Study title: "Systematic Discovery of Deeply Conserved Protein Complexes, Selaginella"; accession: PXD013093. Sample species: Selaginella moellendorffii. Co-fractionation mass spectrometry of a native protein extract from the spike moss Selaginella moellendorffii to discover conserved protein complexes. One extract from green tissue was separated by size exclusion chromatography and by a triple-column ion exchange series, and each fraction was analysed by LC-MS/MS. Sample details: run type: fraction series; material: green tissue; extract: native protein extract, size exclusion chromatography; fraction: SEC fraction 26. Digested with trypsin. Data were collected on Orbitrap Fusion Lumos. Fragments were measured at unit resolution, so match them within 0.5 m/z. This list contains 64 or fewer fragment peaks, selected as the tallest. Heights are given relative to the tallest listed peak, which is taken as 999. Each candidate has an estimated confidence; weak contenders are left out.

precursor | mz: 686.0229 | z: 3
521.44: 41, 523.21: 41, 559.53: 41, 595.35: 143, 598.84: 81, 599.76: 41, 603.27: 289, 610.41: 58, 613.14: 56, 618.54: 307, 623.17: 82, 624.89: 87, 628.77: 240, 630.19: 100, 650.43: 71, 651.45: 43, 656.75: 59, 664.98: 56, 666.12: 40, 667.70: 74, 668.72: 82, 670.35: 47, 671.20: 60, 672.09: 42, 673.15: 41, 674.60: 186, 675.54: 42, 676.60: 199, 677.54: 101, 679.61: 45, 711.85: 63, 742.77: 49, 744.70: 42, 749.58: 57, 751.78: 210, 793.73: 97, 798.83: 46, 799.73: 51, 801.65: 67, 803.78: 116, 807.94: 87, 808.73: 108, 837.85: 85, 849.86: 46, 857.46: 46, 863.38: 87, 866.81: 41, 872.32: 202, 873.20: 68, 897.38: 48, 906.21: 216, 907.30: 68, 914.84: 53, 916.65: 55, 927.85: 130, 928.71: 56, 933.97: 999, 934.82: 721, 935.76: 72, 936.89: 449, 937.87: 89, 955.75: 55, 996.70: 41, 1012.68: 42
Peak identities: {"623.17": "y12(2+)", "624.89": "y17(3+)", "628.77": "b11(2+)", "630.19": "y6", "751.78": "y14(2+)", "807.94": "y15(2+)", "872.32": "y16(2+)", "906.21": "b17(2+)", "936.89": "y17(2+)"}
Leading candidate: ALEQLEQAEKDGNAEAIVK (0.99)
Chemical formula: C87H146N24O33
Theoretical neutral mass: 2055.0484 Da
Cleavages seen: 8 of 18
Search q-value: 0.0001
Protein: Superoxide dismutase (SELMODRAFT_231474, D8RG13)
Residues: 53-71